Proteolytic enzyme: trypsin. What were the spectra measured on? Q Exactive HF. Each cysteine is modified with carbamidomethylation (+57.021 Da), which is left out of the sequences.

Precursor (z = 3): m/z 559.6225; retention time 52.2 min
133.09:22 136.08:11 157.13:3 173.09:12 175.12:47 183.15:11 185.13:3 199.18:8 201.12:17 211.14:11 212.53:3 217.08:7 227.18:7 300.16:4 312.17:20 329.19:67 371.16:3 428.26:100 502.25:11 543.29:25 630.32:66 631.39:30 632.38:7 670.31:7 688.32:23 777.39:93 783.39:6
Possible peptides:
- TN(+0.98)TALADLVFSDVPGR	0.98
Modified residues: deamidation on N2
Mass error: +2.4 ppm
Cleavages seen: 9 of 15
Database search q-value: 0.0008
Observed mass: 1675.846 Da
Residues the ladder does not order: T1-N2, T3-L5, A6-D7, L8-V9, P14-G15
Assigned peaks:
133.09 22 ?
136.08 11 ?
157.13 3 int. AL-CO
173.09 12 int. TA
175.12 47 y1+
183.15 11 ?
185.13 3 int. AL
199.18 8 ?
201.12 17 ?
211.14 11 ?
212.53 3 ?
217.08 7 b2+
227.18 7 ?
300.16 4 int. LAD
312.17 20 y3-NH3+
329.19 67 y3+
371.16 3 b4-H2O+
428.26 100 y4+
502.25 11 b5+
543.29 25 y5+
630.32 66 y6+
631.39 30 ?
632.38 7 ?
670.31 7 b7-H2O+
688.32 23 b7+
777.39 93 y7+
783.39 6 b8-H2O+